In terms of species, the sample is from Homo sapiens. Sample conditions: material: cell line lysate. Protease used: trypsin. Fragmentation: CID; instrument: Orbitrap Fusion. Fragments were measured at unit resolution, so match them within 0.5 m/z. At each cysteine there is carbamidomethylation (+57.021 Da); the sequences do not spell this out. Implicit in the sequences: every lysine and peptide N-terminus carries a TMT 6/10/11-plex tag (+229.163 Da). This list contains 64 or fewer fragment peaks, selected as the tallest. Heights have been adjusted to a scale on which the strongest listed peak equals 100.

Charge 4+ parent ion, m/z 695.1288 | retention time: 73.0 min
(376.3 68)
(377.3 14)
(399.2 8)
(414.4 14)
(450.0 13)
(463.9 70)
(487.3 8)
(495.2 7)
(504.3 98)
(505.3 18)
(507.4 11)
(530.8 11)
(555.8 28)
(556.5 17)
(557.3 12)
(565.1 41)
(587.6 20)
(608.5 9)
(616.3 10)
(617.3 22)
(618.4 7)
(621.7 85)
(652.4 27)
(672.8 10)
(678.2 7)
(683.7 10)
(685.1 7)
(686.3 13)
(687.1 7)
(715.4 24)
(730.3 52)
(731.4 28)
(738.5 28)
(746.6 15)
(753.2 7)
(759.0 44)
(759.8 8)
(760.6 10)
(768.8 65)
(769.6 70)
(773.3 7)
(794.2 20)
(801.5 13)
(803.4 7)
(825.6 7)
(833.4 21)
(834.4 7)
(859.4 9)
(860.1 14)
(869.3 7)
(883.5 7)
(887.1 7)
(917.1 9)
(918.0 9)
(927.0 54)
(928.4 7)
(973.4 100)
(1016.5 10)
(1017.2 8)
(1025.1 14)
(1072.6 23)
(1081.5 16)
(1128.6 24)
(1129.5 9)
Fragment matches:
376.3 y1+
504.3 y2+
617.3 y3+
833.4 y5+
530.8 y7++
768.8 y11++
825.6 y12++
883.5 y13++
927.0 y14++
616.3 b4+
730.3 b5+
1128.6 b9+
621.7 b10++
738.5 b12++
803.4 b13++
859.4 b14++
973.4 b16++
1016.5 b17++
487.3 y2-NH3+
1081.5 y17++ or b18++
377.3 y1+ iso1
505.3 y2+ iso1
618.4 y3+ iso1
731.4 b5+ iso1
834.4 y5+ iso1
1129.5 b9+ iso1
Possible sequences:
- GESLNPVSDLFSELNISEIQK 99%
Chemical formula: C117[13C]8H203N27[15N]2O41
Precursor mass error: -1.4 ppm
Order not fixed by the main ion series: G1-L4, P6-V7, F11-S12, N15-I16